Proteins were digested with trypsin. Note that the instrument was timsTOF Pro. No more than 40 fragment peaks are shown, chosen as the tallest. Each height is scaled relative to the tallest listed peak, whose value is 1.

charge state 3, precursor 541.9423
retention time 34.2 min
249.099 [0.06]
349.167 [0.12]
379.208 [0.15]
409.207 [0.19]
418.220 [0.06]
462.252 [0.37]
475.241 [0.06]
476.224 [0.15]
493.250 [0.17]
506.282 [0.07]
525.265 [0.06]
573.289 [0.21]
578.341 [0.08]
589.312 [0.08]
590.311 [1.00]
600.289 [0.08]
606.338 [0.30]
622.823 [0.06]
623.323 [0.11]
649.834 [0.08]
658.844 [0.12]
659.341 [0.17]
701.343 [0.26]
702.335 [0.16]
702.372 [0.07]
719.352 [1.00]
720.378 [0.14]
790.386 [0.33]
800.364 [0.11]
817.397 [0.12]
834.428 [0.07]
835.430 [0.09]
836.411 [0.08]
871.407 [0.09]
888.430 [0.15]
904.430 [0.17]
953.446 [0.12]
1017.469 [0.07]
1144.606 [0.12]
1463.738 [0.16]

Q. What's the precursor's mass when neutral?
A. 1622.805 Da; that is (m/z − 1.00728) times 3.

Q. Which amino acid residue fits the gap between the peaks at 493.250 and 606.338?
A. They sit 113.088 apart, and that matches leucine or isoleucine (L/I) (residue mass 113.084).

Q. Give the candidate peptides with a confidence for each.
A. QHLNLNNAEQLC(+71.04)R 99%

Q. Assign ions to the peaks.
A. b2-NH3+ = 249.10, y2+ = 349.17, b3+ = 379.21, b7-NH3++ = 409.21, y3+ = 462.25, b4-H2O+ = 475.24, b4-NH3+ = 476.22, b4+ = 493.25, y4-NH3+ = 573.29, a5+ = 578.34, b5-NH3+ = 589.31, y4+ = 590.31, b5+ = 606.34, y5-H2O+ = 701.34, y5-NH3+ = 702.34, b6-H2O+ = 702.37, y5+ = 719.35, b6+ = 720.38, y6+ = 790.39, b7-NH3+ = 817.40, b7+ = 834.43, b8-NH3+ = 888.43, y7+ = 904.43, b9-NH3+ = 1017.47

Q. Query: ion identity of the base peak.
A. At m/z 590.311 the ion is y4+, which denotes the last 4 residues (QLCR), charge 1+.

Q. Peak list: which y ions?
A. y2, y3, y4, y5, y6 and y7.